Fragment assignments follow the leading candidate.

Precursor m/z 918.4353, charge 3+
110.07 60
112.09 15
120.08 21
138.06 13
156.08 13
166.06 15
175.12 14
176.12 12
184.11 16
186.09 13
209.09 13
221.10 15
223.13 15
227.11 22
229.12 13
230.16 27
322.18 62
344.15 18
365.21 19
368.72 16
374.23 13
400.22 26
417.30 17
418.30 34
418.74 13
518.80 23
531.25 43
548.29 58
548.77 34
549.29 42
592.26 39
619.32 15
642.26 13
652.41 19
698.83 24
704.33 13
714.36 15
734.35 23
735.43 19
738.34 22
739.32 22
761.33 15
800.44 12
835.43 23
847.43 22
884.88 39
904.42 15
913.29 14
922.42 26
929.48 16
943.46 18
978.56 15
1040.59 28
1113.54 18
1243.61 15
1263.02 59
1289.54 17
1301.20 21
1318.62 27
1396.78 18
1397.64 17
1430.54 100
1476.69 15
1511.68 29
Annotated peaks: y1 +R (175.12), y2 +F (322.18), y4 +PE (548.29), y6 +GE (734.35), y7 +L (847.43), y9 +HE (1113.54), y12++ +PGE (698.83), b1 +(+304.21)-I (418.30), b3 +YA (652.41), b8 (1243.61), y4-NH3 (531.25), y16-H2O++ (904.42), imm(H) (110.07), imm(R-NH3) (112.09), imm(F) (120.08)
Interpretation: (+304.21)-IYAM(+15.99)EISDNPGEHELGEPEFR (prob. 99%)
Molecular formula: C114[13C]7H182N28[15N]2O41S
Precursor mass error: -4.9 ppm
Intensity explained: 29%
Cleavages seen: 10 of 20

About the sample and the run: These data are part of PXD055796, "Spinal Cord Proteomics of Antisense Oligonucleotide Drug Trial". Derived from Homo sapiens. The sample: run type: fraction series; material: spinal cord tissue; extract: high-pH reversed-phase peptide fraction; fraction: 49. Cleaved with trypsin. Run on Orbitrap Astral, fragmented with HCD.